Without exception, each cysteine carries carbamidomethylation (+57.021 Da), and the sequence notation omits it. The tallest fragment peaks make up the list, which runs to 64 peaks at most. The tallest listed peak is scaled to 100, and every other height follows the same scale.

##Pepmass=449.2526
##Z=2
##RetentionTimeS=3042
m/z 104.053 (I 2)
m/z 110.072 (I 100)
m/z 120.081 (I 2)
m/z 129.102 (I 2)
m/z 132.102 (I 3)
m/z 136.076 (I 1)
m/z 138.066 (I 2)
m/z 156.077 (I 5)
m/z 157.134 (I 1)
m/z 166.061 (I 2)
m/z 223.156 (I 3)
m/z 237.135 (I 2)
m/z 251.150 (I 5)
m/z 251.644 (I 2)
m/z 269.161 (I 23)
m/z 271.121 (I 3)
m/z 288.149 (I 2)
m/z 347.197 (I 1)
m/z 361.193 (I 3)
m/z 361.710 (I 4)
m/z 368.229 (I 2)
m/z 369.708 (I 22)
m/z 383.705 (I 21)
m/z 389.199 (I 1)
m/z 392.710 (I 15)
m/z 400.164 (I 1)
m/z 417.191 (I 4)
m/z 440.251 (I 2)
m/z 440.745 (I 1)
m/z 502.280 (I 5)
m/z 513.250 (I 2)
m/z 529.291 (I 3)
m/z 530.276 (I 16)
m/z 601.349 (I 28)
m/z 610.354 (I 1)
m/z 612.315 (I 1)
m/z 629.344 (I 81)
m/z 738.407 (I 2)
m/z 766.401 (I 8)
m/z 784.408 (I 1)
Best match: MREIVHL (confidence 50%); alternatively MREIVHI (confidence 50%)
Annotation (top candidate):
m/z 132.102: y1+ +L
m/z 269.161: y2+ +H
m/z 368.229: y3+ +V
m/z 610.354: y5+ +EI
m/z 288.149: b2+ +MR
m/z 417.191: b3+ +E
m/z 530.276: b4+ +I
m/z 629.344: b5+ +V
m/z 766.401: b6+ +H
m/z 383.705: b6++
m/z 251.150: y2-H2O+
m/z 271.121: b2-NH3+
m/z 400.164: b3-NH3+
m/z 513.250: b4-NH3+
m/z 612.315: b5-NH3+
m/z 389.199: a3+
m/z 502.280: a4+
m/z 601.349: a5+
m/z 738.407: a6+
m/z 440.251: parent-H2O++
m/z 237.135: VH internal
m/z 104.053: M immonium
m/z 110.072: H immonium

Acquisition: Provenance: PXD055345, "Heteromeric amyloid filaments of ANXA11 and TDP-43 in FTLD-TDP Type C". The sample comes from Homo sapiens. Sarkosyl-insoluble filaments were extracted from cortex of individuals with FTLD-TDP Type C and analysed by chymotryptic peptide mass spectrometry. The aim was to identify the proteins that make up the filaments, including ANXA11 together with TDP-43. Runs are STAGE-tip peptide fractions from two individuals. The digestion used chymotrypsin. Acquired on Q Exactive Plus with HCD.